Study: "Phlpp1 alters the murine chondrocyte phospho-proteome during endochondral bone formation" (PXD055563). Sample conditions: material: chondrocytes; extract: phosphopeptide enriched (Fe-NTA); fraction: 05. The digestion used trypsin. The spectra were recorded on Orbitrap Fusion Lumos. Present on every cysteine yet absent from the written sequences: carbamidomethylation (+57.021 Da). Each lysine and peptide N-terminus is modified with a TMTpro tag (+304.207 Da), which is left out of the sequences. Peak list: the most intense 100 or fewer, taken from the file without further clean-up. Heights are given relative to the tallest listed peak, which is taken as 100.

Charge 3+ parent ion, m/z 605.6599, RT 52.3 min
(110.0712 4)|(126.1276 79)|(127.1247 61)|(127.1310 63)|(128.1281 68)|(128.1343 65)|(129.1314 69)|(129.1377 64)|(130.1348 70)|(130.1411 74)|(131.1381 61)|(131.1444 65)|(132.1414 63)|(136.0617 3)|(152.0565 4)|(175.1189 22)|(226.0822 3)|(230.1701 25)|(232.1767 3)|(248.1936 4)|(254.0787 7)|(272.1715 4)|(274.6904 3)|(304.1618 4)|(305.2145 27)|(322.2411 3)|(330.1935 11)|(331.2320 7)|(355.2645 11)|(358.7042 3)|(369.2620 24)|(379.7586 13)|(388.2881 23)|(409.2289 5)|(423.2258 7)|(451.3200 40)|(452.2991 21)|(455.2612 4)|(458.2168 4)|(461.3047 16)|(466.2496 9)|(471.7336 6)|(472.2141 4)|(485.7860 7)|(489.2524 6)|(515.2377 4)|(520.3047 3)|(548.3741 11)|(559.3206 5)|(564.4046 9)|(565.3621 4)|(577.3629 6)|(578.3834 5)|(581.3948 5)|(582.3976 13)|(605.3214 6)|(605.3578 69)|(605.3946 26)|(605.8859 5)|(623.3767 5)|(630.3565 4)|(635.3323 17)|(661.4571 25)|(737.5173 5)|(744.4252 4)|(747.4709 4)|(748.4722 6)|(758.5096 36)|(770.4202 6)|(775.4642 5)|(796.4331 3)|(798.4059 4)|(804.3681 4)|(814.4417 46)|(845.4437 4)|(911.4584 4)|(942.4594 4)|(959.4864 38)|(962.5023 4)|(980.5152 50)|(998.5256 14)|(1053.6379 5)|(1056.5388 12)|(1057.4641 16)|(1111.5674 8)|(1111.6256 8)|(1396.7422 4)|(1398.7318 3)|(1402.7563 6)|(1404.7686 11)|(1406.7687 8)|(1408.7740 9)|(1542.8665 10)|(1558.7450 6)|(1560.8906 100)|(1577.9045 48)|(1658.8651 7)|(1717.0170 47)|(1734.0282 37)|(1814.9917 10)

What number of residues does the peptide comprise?
Number of residues: 10.

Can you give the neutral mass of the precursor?
(m/z − 1.00728) × 3 = 1813.958 Da.

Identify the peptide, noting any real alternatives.
RES(ph)GENPPLK
Estimated confidence: secure

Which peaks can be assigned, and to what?
126.1276 (reporter ion); 127.1247 (reporter ion); 127.1310 (reporter ion); 128.1281 (reporter ion); 128.1343 (reporter ion); 129.1314 (reporter ion); 129.1377 (reporter ion); 130.1348 (reporter ion); 130.1411 (reporter ion); 131.1381 (reporter ion); 131.1444 (reporter ion); 132.1414 (reporter ion); 305.2145 (intact tag); 330.1935 (b3-H3PO4^2); 331.2320 (y3^2); 358.7042 (b4-H3PO4^2); 379.7586 (y4^2); 423.2258 (b5-H3PO4^2); 451.3200 (y1); 472.2141 (b5^2); 564.4046 (y2); 661.4571 (y3); 758.5096 (y4); 845.4437 (b5-H3PO4); 959.4864 (b6-H3PO4); 1056.5388 (b7-H3PO4); 1057.4641 (b6)